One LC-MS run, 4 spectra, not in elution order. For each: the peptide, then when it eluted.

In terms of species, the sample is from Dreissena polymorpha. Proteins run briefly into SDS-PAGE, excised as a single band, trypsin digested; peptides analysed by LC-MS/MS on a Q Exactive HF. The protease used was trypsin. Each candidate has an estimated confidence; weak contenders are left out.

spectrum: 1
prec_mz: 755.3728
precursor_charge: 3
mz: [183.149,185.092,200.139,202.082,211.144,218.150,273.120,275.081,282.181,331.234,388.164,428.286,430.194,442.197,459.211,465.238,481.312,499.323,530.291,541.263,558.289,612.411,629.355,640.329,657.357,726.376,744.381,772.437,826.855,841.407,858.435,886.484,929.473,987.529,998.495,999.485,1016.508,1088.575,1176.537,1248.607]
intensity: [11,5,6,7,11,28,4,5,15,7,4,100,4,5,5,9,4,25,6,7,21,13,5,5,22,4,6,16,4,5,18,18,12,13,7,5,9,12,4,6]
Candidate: KTDNVVSNASC[+57.0215]TTNC[+57.0215]LAPLAK
Est. probability: 99%
Matched peaks: 183.149 = int. PL-CO | 200.139 = y2-H2O | 202.082 = int. SN | 211.144 = int. PL | 218.150 = y2 | 273.120 = int. SNA | 275.081 = int. NC[+57.0215] | 282.181 = int. LAP | 331.234 = y3 | 388.164 = int. NC[+57.0215]L | 428.286 = y4 | 430.194 = int. TDNV | 442.197 = b4-NH3 | 465.238 = b9 2+ | 499.323 = y5 | 530.291 = a5 | 541.263 = b5-NH3 | 558.289 = b5 | 612.411 = y6 | 640.329 = b6-NH3 | 657.357 = b6 | 726.376 = b7-H2O | 744.381 = b7 | 772.437 = y7 | 826.855 = b15 2+ | 841.407 = b8-NH3 | 858.435 = b8 | 886.484 = y8 | 929.473 = b9 | 987.529 = y9 | 998.495 = b10-H2O | 999.485 = b10-NH3 | 1016.508 = b10 | 1088.575 = y10 | 1176.537 = b11 | 1248.607 = y11
Retention time: 46.3 min

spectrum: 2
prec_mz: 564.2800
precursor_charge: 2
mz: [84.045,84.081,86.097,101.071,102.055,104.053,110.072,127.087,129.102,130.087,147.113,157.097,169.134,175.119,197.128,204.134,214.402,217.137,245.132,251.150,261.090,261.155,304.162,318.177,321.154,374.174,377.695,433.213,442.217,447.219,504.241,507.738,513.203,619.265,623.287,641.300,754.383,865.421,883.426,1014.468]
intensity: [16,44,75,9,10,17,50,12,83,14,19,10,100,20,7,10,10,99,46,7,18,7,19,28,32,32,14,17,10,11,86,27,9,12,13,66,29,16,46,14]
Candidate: LMELHGEGGGK
Est. probability: 99%
Matched peaks: 84.045 = immonium E-H2O | 84.081 = immonium K-NH3 | 86.097 = immonium L/I | 102.055 = immonium E | 104.053 = immonium M | 110.072 = immonium H | 129.102 = y1-H2O | 130.087 = y1-NH3 | 147.113 = y1 | 204.134 = y2 | 217.137 = a2 | 245.132 = b2 | 251.150 = int. LH | 261.090 = int. ME | 261.155 = y3 | 318.177 = y4 | 321.154 = y7 2+ | 374.174 = b3 | 377.695 = y8 2+ | 433.213 = y9-H2O 2+ | 442.217 = y9 2+ | 447.219 = y5 | 504.241 = y6 | 507.738 = y10 2+ | 623.287 = y7-H2O | 641.300 = y7 | 754.383 = y8 | 865.421 = y9-H2O | 883.426 = y9 | 1014.468 = y10
Retention time: 24.8 min

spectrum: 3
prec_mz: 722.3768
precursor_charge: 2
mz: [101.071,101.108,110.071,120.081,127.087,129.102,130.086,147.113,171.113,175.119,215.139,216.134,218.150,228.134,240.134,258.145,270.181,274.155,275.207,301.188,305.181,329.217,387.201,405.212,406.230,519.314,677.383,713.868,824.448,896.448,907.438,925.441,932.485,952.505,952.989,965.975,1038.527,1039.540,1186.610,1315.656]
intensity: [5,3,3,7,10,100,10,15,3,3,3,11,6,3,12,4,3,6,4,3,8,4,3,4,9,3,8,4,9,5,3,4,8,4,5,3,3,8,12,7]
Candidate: KEFSQFGTITSAK
Est. probability: 99%
Matched peaks: 101.071 = immonium Q | 101.108 = a1 | 120.081 = immonium F | 129.102 = y1-H2O | 130.086 = y1-NH3 | 147.113 = y1 | 215.139 = int. TI | 218.150 = y2 | 240.134 = b2-H2O | 258.145 = b2 | 305.181 = y3 | 387.201 = b3-H2O | 405.212 = b3 | 406.230 = y4 | 519.314 = y5 | 677.383 = y7 | 713.868 = precursor-NH3 2+ | 824.448 = y8 | 907.438 = b8-H2O | 925.441 = b8 | 952.505 = y9 | 1038.527 = b9 | 1039.540 = y10 | 1186.610 = y11 | 1315.656 = y12
Retention time: 40.8 min

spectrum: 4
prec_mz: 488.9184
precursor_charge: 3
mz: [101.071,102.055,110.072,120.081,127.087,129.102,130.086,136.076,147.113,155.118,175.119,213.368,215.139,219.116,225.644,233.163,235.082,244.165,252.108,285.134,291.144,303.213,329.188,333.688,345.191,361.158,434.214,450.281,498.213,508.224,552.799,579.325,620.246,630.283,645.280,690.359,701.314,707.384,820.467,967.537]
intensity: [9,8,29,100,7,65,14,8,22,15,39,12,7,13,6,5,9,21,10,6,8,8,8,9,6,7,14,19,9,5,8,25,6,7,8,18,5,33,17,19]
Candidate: M[+15.9949]VNHFIQEFKR
Est. probability: 99%
Matched peaks: 101.071 = immonium Q | 102.055 = immonium E | 110.072 = immonium H | 120.081 = immonium F | 175.119 = y1 | 219.116 = a2 | 225.644 = y3 2+ | 252.108 = int. NH | 285.134 = int. HF | 303.213 = y2 | 345.191 = y5-H2O 2+ | 361.158 = b3 | 434.214 = b4-CH4SO | 450.281 = y3 | 498.213 = b4 | 552.799 = y8 2+ | 579.325 = y4 | 645.280 = b5 | 690.359 = y5-NH3 | 707.384 = y5 | 820.467 = y6 | 967.537 = y7
Retention time: 35.5 min